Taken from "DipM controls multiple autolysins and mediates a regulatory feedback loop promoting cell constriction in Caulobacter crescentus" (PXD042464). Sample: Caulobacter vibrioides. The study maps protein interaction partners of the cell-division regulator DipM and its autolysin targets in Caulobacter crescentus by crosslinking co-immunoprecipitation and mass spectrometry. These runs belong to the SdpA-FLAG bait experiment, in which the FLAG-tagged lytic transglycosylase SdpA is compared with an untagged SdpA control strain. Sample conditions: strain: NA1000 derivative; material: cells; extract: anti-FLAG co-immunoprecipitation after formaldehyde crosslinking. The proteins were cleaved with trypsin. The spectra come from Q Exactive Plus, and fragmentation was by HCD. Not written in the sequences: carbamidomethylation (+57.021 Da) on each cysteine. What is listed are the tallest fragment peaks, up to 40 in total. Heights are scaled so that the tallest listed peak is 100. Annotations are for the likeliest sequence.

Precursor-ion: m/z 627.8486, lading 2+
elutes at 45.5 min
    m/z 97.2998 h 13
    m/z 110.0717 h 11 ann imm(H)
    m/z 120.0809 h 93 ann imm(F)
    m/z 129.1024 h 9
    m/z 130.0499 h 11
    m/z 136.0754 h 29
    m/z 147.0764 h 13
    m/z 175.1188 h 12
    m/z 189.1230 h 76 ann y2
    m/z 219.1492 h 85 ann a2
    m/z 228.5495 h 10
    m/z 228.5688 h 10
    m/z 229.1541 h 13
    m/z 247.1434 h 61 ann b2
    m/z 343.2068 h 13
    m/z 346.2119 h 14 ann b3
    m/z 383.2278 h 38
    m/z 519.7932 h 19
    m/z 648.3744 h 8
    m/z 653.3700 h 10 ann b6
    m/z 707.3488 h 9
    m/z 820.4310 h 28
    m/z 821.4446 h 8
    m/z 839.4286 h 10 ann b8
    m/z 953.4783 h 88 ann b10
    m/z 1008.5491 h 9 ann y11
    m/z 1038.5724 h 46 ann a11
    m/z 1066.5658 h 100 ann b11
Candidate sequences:
* FVVLGHGEGGLVA (prob. 0.99)
Mods: none
Theoretical neutral mass: 1253.6768 Da
Precursor error: +4.6 ppm
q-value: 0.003
Measured neutral mass: 1253.683 Da